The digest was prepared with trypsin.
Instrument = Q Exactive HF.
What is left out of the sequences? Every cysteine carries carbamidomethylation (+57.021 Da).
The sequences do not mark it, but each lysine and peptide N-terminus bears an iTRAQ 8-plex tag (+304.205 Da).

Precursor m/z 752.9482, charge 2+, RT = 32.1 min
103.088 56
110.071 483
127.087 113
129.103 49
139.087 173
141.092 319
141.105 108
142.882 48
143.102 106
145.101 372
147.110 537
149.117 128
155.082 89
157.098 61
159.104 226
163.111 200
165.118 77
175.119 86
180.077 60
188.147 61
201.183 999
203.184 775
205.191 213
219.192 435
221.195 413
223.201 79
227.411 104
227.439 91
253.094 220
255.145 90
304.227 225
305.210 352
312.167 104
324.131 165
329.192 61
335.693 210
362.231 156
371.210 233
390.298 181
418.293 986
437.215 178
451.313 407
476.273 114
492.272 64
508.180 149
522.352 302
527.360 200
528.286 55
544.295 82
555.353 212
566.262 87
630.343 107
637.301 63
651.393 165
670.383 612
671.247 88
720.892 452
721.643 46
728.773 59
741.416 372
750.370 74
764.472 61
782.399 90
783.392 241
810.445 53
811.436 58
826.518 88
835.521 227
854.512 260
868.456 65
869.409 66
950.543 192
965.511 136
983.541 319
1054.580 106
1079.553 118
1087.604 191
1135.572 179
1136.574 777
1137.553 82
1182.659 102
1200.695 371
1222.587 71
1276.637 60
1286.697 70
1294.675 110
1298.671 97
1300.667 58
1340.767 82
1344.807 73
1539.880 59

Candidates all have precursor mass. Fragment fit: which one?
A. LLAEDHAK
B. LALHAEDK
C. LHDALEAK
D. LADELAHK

C.

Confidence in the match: 99%
Matched peaks: 110.071 [Imm-H] | 305.210 [intact tag] | 324.131 [internal-HDA] | 371.210 [b4++] | 390.298 [a1] | 418.293 [b1] | 437.215 [internal-HDAL] | 451.313 [y1] | 492.272 [b6++] | 522.352 [y2] | 527.360 [a2] | 544.295 [y7++] | 555.353 [b2] | 651.393 [y3] | 670.383 [b3] | 741.416 [b4] | 764.472 [y4] | 835.521 [y5] | 854.512 [b5] | 950.543 [y6] | 965.511 [b6-H2O] | 983.541 [b6] | 1054.580 [b7] | 1087.604 [y7]